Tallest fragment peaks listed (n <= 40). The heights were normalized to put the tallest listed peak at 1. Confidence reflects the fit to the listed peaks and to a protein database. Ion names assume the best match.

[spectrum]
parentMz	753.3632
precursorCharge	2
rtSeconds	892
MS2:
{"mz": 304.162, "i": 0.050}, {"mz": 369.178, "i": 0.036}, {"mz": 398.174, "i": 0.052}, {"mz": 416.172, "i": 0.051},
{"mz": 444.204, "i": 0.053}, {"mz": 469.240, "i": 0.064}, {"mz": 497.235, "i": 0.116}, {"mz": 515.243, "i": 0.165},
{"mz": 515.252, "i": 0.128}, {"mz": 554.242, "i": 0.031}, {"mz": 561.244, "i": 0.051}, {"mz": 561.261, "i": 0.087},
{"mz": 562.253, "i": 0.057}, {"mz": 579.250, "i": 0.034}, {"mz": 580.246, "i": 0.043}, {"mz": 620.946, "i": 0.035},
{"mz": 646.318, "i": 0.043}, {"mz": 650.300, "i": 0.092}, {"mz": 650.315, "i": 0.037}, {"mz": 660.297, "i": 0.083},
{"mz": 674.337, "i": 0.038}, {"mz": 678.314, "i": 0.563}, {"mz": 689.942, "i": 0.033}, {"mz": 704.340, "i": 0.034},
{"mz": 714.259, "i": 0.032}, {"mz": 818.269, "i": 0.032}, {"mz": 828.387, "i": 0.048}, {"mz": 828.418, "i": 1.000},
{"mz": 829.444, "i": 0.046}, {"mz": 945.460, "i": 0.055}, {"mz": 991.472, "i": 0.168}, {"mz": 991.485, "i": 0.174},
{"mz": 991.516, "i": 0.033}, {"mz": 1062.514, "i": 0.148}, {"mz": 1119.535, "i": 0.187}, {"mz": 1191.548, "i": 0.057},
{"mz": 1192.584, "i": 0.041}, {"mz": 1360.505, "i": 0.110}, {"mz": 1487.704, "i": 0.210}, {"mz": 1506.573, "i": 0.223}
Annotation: 304.162 y2, 561.261 y5, 674.337 y6, 828.418 y8, 991.485 y9, 1062.514 y10, 1119.535 y11, 646.318 y13^2+, 444.204 b5, 515.243 b6, 678.314 b7, 945.460 b10, 416.172 y3-NH3, 369.178 b4-H2O, 497.235 b6-H2O, 660.297 b7-H2O, 650.315 a7
Peptide candidates:
* VDTAGAYPGLGAEER (0.99)
Mods: none
Molecular formula: C64H100N18O24
Theoretical neutral mass: 1504.7158 Da
Share of listed intensity explained: 64%
Backbone bonds with an ion: 8 of 14
Source protein: Acetyl-coenzyme A carboxylase carboxyl transferase subunit alpha (accA, Q9A448)
Residues: 159-173
Protein's organism: Caulobacter vibrioides
Measured neutral mass: 1504.712 Da
Peptide ends: one end was not made by the enzyme

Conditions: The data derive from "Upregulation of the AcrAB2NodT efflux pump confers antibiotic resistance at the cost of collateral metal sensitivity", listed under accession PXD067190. Species of origin: Caulobacter vibrioides. Experimental condition: material: whole cells (total protein fraction). Cleaved with trypsin. MS instrument: timsTOF Pro.